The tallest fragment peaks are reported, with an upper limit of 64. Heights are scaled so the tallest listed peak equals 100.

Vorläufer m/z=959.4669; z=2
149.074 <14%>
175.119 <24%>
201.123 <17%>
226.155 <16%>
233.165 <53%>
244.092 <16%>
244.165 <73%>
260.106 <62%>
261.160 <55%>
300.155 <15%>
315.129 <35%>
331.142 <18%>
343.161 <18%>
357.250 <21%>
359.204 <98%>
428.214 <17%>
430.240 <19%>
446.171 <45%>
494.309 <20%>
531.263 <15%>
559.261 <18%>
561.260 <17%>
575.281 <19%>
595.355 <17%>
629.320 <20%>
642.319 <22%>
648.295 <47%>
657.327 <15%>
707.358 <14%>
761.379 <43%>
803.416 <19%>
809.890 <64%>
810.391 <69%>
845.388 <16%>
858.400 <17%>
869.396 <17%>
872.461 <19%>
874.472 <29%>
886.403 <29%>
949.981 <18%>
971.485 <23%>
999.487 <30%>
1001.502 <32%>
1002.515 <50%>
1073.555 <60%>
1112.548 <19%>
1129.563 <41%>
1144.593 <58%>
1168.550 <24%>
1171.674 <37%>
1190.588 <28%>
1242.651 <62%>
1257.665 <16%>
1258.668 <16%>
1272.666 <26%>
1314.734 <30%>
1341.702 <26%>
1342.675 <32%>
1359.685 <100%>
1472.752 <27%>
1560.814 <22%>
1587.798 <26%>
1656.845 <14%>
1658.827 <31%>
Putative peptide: MQADISQAAQILSSDPSR
Conf.: high
Alternatives: n/a
Mods: none; Elemental formula: C78H132N24O30S; Calculated monoisotopic mass: 1916.9262 Da; Protein: Lamina-associated polypeptide 2, isoform alpha (TMPO, P42166); Position in protein: 593-610; Organism: Homo sapiens; Precursor neutral mass: 1916.919 Da; Stretches of unproven order: M1-Q2, S14-D15, P16-S17
Peaks accounted for:
m/z 175.119: y1
m/z 359.204: y3
m/z 561.260: y5
m/z 648.295: y6
m/z 761.379: y7
m/z 874.472: y8
m/z 1002.515: y9
m/z 1073.555: y10
m/z 1144.593: y11
m/z 1272.666: y12
m/z 1359.685: y13
m/z 1472.752: y14
m/z 1587.798: y15
m/z 1658.827: y16
m/z 260.106: b2
m/z 331.142: b3
m/z 446.171: b4
m/z 559.261: b5
m/z 845.388: b8
m/z 1342.675: y13-NH3
m/z 531.263: a5
m/z 201.123: IS internal
m/z 300.155: ADI internal
m/z 315.129: QAD internal
m/z 428.214: QADI internal
Likely co-fragmented peptide: FLANEVLQENYTHLPK, 2+, precursor 958.50. Ions: y2 244.165, b2 261.160, y3 357.250, y4 494.309, b5 575.281, y5 595.355, y7 872.461, y8 1001.502, y9 1129.563, y10 1242.651

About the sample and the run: Sample from Homo sapiens. Sample details: run type: fraction series; strain: Hep3B; material: cells; health: hepatocellular carcinoma; method: Q Exactive, data-dependent LC-MS/MS; fraction: fraction 9. Fragmentation technique: HCD.